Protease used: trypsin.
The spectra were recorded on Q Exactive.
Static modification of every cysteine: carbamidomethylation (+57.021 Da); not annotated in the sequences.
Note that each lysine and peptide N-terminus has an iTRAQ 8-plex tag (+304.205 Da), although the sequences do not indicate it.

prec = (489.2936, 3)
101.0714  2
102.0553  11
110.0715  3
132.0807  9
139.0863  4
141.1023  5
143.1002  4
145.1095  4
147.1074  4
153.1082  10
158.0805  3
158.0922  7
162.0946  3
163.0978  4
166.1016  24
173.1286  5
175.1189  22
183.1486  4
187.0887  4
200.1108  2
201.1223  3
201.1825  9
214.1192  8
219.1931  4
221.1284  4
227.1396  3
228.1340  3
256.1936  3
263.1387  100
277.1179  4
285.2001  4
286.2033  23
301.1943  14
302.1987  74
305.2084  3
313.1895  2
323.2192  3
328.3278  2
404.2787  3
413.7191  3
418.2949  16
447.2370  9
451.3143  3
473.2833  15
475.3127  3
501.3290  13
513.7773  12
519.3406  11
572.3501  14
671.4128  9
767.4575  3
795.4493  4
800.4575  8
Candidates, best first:
1) LTFEVVNLAR (prob. 99%)
Elemental formula: C60[13C]7H112N17[15N]O18 | Monoisotopic mass: 1464.8607 Da | Error: -1.2 ppm | Matched intensity: 26% | Precursor neutral mass: 1464.859 Da | Stretches of unproven order: N7-A9
Fragment annotation: 102.0553 -> imm E, 158.0922 -> y1-17, 175.1189 -> y1, 305.2084 -> tag ion, 418.2949 -> b1, 473.2833 -> y4, 501.3290 -> b2-18, 519.3406 -> b2, 572.3501 -> y5, 671.4128 -> y6, 767.4575 -> a4, 795.4493 -> b4, 800.4575 -> y7